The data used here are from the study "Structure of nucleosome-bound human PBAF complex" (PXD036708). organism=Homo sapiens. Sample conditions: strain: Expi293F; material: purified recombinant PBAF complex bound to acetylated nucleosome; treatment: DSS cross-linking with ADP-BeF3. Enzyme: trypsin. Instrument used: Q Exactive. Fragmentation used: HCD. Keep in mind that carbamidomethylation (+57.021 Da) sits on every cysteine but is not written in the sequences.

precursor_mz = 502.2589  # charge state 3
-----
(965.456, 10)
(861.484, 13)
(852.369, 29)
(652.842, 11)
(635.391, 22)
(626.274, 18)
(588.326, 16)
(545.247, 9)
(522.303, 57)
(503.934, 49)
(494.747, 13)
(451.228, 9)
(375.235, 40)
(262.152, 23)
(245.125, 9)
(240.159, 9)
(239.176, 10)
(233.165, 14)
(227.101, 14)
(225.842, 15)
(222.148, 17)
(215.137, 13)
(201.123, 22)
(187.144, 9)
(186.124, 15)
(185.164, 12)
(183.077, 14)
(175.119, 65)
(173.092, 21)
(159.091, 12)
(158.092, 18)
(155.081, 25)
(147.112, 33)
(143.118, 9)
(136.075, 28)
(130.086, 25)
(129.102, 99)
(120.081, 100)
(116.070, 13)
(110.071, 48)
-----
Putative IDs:
#1 EAEGKEPELFLSR (confidence 99%)
Mods: none
Molecular formula: C66H105N17O23
Calculated mass: 1503.7569 Da
Precursor mass error: -1.4 ppm
Intensity explained: 52%
Cleavages seen: 8 of 12
From protein: IQ calmodulin-binding motif-containing protein 1 (IQCB1, Q15051)
Protein positions: 529-541
Precursor neutral mass: 1503.755 Da
Residues the ladder does not order: E1-A2, G4-E6, P7-E8
Marked peaks: 120.081 = imm(F), 158.092 = y_1-NH3, 173.092 = a_2, 175.119 = y_1, 183.077 = b_2-H2O, 186.124 = int. GK, 201.123 = int. LS, 227.101 = int. EP, 245.125 = y_2-NH3, 262.152 = y_2, 375.235 = y_3, 522.303 = y_4, 588.326 = y_10(2+), 626.274 = b_6-H2O, 635.391 = y_5, 652.842 = y_11(2+), 852.369 = b_8-H2O, 861.484 = y_7, 965.456 = b_9-H2O